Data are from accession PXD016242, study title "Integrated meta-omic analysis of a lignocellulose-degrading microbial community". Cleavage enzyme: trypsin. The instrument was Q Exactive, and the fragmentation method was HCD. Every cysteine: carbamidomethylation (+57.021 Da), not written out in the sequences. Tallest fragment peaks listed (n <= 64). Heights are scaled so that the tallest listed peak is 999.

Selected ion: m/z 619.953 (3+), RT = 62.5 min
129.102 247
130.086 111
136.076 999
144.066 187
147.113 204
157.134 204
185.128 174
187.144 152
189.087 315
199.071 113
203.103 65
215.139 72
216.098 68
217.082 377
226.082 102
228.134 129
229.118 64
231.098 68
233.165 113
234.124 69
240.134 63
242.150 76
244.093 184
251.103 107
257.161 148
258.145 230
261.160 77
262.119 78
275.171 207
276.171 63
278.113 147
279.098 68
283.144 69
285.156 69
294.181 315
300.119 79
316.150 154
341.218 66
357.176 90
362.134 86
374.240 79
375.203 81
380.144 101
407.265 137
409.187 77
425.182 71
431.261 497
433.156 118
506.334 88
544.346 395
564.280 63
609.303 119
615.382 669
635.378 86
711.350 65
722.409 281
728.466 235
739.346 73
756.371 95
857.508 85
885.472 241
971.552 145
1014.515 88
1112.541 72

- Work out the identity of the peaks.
  147.113 y(1), 294.181 y(2), 407.265 y(3), 506.334 y(4), 635.378 y(5), 722.409 y(6), 885.472 y(7), 1014.515 y(8), 217.082 b(2), 433.156 b(4), 129.102 y(1)-18, 130.086 y(1)-17, 276.171 y(2)-18, 199.071 b(2)-18, 300.119 b(3)-18, 189.087 a(2), 316.150 internal SEV, 362.134 internal TDY-18, 380.144 internal TDY, 136.076 imm Y

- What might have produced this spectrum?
  - DTTDYFTEYSEVIFK: 99%

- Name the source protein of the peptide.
  Beta-glucosidase A (bglA, P26208, Acetivibrio thermocellus), residues 138 to 152.

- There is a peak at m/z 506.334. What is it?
  m/z 506.334, ion y(4), the last 4 residues (VIFK), charge 1+.

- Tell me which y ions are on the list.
  y1, y2, y3, y4, y5, y6, y7 and y8.